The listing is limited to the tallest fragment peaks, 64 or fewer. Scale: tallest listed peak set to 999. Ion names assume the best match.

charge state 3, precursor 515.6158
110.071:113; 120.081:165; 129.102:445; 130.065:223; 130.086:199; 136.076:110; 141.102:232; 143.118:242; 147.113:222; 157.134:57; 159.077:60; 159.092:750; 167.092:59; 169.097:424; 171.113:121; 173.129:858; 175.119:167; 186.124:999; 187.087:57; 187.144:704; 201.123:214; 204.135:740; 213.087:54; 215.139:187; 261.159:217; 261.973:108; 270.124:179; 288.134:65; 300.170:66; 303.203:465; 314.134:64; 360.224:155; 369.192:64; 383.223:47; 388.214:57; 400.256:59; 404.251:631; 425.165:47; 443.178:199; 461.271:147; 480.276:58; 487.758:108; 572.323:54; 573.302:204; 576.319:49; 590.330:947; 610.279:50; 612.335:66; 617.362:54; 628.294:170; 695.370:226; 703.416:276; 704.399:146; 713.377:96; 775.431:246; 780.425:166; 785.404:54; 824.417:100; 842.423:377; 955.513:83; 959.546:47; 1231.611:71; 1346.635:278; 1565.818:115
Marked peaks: 186.124 (y2-H2O), 590.330 (y5), 173.129 (internal TV-CO), 159.092 (Imm-W), 204.135 (y2), 404.251 (y4), 303.203 (y3), 129.102 (y1-H2O), 842.423 (b7), 703.416 (y6), 695.370 (b6-H2O), 147.113 (y1), 201.123 (internal TV), 573.302 (y10 2+), 130.086 (y1-NH3), 443.178 (internal PDTE), 270.124 (internal WT-H2O), 824.417 (b7-H2O), 713.377 (b6), 955.513 (b8), 612.335 (b5), 300.170 (internal IW), 288.134 (internal WT), 314.134 (internal PDT), 159.077 (b1), 400.256 (b3), 213.087 (internal PD), 572.323 (y5-H2O)
Interpretation: [Carbamidomethyl]-TLKPDTEIWTVGK (40%); TLK[Carbamidomethyl]PDTEIWTVGK (30%); other (30%)

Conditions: The sample was taken from Verticillium dahliae JR2. Sample details: strain: JR2; material: mycelium; medium: simulated xylem medium; time: 2 days; extract: GFP pull-down eluate. Cleavage enzyme: trypsin. Instrument used: Q Exactive HF. Fragments with a clear isotope pattern were recalculated as singly charged ions.